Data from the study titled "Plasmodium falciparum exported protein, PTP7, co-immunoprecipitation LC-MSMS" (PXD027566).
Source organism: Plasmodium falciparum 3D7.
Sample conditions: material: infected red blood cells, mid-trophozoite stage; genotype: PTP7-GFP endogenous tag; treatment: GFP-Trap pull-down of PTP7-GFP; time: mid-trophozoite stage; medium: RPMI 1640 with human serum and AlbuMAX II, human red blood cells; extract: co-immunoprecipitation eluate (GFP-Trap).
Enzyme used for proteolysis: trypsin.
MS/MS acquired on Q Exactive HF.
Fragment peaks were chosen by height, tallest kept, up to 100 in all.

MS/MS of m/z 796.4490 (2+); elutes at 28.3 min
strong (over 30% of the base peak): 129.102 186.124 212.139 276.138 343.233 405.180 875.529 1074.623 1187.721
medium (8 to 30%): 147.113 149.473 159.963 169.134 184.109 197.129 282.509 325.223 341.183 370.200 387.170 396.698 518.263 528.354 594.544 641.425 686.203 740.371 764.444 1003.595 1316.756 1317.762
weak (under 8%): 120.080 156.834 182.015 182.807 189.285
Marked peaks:
147.113	y1
343.233	y3
528.354	y5
641.425	y6
875.529	y8
1003.595	y9
1074.623	y10
1187.721	y11
1316.756	y12
276.138	b2
405.180	b3
518.263	b4
129.102	y1-H2O
325.223	y3-H2O
212.139	b2-CH4SO
341.183	b3-CH4SO
387.170	b3-H2O
764.444	precursor-CH4SO++
169.134	internal-PV-CO
186.124	internal-GK
197.129	internal-PV
120.080	F immonium
1317.762	y12 13C
Suggested sequence: M[Oxidation]KEIAQSFLGKPVK
Conf.: 99%
Mods: oxidation on M1
Elemental formula: C72H122N18O20S
Error: +1.9 ppm
Bond coverage: 9 of 13
From protein: Endoplasmic reticulum chaperone BIP (PF3D7_0917900, Q8I2X4)
Protein's organism: Plasmodium falciparum
Measured neutral mass: 1590.883 Da
Order not shown by the fragments: M1-K2, S7-F8, G10-K11, P12-V13